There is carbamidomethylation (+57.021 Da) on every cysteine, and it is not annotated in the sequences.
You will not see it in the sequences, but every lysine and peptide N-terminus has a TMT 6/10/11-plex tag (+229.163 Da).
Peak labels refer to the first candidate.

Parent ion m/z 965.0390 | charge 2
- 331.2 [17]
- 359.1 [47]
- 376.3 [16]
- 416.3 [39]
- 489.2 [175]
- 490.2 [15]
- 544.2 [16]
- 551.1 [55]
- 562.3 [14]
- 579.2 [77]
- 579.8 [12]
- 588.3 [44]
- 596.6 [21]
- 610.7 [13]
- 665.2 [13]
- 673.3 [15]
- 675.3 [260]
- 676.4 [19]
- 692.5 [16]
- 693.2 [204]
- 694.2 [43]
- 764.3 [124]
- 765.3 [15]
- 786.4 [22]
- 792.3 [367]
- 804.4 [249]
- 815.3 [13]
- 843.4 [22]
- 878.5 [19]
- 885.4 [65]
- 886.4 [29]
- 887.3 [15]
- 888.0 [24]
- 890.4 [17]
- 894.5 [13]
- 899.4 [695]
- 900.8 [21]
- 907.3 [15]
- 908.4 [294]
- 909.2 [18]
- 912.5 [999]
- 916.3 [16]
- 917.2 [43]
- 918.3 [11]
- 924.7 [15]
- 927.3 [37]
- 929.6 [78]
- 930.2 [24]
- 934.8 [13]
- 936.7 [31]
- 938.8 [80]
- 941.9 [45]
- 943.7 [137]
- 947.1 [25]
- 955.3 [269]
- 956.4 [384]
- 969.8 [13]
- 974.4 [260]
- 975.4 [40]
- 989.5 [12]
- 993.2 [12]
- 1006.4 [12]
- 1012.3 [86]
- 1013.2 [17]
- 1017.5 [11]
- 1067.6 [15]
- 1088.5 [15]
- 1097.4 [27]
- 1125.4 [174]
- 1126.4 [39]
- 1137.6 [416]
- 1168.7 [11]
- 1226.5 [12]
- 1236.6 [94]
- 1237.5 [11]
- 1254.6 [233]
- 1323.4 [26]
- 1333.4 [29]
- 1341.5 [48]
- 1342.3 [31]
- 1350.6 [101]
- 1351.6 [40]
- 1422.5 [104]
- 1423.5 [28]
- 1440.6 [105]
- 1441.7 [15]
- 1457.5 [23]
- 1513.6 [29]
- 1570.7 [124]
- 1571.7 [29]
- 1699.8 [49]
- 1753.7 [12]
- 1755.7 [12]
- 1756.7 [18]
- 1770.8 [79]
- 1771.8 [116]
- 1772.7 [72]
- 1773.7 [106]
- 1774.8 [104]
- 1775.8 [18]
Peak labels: 489.2 -> y2, 588.3 -> y3, 804.4 -> y5, 974.4 -> y7, 1137.6 -> y8, 1236.6 -> y9, 1350.6 -> y10, 1513.6 -> y11, 1570.7 -> y12, 359.1 -> b1, 416.3 -> b2, 579.2 -> b3, 693.2 -> b4, 792.3 -> b5, 955.3 -> b6, 1012.3 -> b7, 1125.4 -> b8, 1254.6 -> b9, 1341.5 -> b10, 1440.6 -> b11, 899.4 -> b12 2+, 786.4 -> y5-H2O, 1323.4 -> b10-H2O, 1422.5 -> b11-H2O, 551.1 -> a3, 764.3 -> a5, 927.3 -> a6, 675.3 -> y4 or b4-H2O, 490.2 -> y2 13C, 694.2 -> b4 13C, 975.4 -> y7 13C, 1013.2 -> b7 13C, 1126.4 -> b8 13C, 1342.3 -> b10 13C, 1351.6 -> y10 13C, 1441.7 -> b11 13C, 1571.7 -> y12 13C
What it could be:
  EGYNVYGIESVKI [99%]
Mods: only the fixed ones; Precursor error: -1.4 ppm; Share of listed intensity explained: 58%; Backbone bonds with an ion: 12 of 12; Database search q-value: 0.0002; Protein: Glutamate receptor 2 (Gria2, P23819); Residues the ladder does not order: none

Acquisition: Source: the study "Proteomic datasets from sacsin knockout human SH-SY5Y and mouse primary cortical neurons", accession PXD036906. This sample is of Mus musculus origin. Enzyme used for proteolysis: trypsin. Frag. method: CID. Fragments were measured at unit resolution, so match them within 0.5 m/z.